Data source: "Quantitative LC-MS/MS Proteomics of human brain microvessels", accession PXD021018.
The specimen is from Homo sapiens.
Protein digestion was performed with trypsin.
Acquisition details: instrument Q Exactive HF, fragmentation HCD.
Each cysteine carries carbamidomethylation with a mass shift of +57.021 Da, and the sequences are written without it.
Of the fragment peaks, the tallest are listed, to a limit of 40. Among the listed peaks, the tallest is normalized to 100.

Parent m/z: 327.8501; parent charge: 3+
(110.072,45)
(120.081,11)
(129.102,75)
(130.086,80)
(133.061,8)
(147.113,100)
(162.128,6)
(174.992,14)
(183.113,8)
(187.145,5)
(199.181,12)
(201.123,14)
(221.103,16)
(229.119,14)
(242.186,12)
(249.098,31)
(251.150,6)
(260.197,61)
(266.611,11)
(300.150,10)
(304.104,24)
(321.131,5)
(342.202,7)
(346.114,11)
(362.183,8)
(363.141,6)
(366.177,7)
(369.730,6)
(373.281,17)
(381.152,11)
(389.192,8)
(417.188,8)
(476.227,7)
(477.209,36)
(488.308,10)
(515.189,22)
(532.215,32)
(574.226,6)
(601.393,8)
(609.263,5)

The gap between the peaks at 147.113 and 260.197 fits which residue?
The difference is 113.084, which corresponds to leucine or isoleucine (L/I), residue mass 113.084.

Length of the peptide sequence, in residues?
Residues: 8.

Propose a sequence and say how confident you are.
DQHLDLLK
Confidence: secure

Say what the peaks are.
imm. H at 110.072; y(1)-H2O at 129.102; y(1)-NH3 at 130.086; y(1) at 147.113; y(3)++ at 187.145; LD-CO internal at 201.123; LD internal at 229.119; y(2)-H2O at 242.186; HL internal at 251.150; y(2) at 260.197; LDL internal at 342.202; b(3)-H2O at 363.141; HLD internal at 366.177; y(6)++ at 369.730; y(3) at 373.281; b(3) at 381.152; b(4)-H2O at 476.227; b(4)-NH3 at 477.209; y(4) at 488.308; y(5) at 601.393; b(5) at 609.263